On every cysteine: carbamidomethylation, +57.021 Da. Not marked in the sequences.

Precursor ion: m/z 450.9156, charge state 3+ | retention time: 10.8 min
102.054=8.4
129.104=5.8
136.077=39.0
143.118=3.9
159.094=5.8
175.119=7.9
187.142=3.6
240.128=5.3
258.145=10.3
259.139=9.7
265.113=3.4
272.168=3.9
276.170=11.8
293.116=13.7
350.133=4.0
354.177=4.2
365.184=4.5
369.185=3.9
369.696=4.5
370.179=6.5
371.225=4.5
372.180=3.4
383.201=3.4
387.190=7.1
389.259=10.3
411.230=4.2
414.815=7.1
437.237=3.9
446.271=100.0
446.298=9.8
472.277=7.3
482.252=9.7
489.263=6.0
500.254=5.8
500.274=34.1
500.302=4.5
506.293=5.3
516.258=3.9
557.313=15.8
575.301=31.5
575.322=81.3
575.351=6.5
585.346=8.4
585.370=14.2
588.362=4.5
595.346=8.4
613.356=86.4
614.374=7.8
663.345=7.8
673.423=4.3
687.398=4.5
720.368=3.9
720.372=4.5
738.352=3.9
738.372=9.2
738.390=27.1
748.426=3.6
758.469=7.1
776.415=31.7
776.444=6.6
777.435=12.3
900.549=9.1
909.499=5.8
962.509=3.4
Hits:
1. KEEILYEGLTR, probability 99%
Modified residues: none; Monoisotopic mass: 1349.7191 Da; Explained intensity: 64%; From protein: ABC transporter substrate-binding protein (YA0595_04815, A0AAW4DUJ3); Protein positions: 196-206; Taxon: Pseudomonas syringae
Fragment ions: {"y4": 446.271, "b5": 613.356, "y5": 575.322, "imm Y": 136.077, "b4": 500.274, "b6": 776.415, "y5-H2O": 557.313, "int. YE": 293.116, "y2": 276.170, "b2": 258.145, "b4-H2O": 482.252, "y2-NH3": 259.139, "y6": 738.372, "imm E": 102.054, "b5-H2O": 595.346, "y1": 175.119, "a4": 472.277, "b3": 387.190, "y6++": 369.696, "int. YEG": 350.133, "y6-H2O": 720.368, "a6": 748.426, "int. EEI": 372.180}

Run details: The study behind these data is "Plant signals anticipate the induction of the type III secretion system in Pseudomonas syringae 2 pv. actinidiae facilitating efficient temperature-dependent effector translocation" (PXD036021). The sample was sourced from Pseudomonas syringae. The protease used was trypsin. Instrument: TripleTOF 5600.